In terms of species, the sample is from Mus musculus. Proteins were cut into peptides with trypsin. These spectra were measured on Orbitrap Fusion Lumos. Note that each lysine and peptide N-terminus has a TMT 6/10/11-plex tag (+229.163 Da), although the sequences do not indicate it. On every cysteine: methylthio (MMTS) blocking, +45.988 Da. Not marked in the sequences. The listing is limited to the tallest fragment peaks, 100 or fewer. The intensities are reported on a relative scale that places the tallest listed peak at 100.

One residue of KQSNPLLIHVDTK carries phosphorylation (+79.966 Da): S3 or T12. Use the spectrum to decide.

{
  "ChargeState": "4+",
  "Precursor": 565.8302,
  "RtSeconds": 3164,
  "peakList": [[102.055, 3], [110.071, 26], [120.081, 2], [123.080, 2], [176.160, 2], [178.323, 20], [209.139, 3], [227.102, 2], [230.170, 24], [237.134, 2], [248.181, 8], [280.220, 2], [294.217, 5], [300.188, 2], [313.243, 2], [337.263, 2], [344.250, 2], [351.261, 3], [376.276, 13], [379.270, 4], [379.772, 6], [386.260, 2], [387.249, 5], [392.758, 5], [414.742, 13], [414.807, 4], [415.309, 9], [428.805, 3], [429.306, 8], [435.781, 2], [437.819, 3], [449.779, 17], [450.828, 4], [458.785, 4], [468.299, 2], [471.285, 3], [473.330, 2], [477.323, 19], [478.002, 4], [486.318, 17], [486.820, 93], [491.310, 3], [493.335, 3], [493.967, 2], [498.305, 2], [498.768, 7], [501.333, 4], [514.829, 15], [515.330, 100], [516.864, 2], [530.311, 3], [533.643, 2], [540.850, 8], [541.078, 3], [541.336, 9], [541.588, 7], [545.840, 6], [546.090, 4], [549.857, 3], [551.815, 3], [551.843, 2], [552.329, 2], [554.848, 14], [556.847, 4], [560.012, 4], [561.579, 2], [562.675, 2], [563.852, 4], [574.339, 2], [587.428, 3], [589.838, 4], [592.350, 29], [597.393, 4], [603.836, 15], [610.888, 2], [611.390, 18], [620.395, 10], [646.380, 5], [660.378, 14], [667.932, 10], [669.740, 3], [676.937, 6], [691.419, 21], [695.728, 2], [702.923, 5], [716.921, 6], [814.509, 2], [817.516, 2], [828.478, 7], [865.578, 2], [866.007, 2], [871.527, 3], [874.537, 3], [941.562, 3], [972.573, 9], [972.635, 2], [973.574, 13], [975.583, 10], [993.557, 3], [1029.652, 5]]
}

The modified site is S3, giving KQS[Phospho]NPLLIHVDTK. y2 at 477.323, y3 at 592.350 and y4 at 691.419 can be explained by S3 but not by T12.

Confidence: 0.99
Peak labels: 592.35 is y3; 110.07 is H immonium; 230.17 is cleaved tag; 691.42 is y4; 477.32 is y2; 611.39 is b7-H3PO4++; 449.78 is b4-H3PO4++; 603.84 is b6++; 554.85 is b6-H3PO4++; 660.38 is b7++; 414.74 is y5++; 376.28 is y1; 667.93 is b8-H3PO4++; 541.34 is precursor-H3PO4++++; 541.59 is precursor-H3PO4++++ 13C; 498.77 is b4++; 828.48 is y5; 716.92 is b8++; 392.76 is b3-H3PO4++; 294.22 is b1++; 941.56 is y6; 587.43 is b1; 471.29 is y6++; 561.58 is precursor-NH3++++; 498.31 is b5-H3PO4++; 574.34 is y3-H2O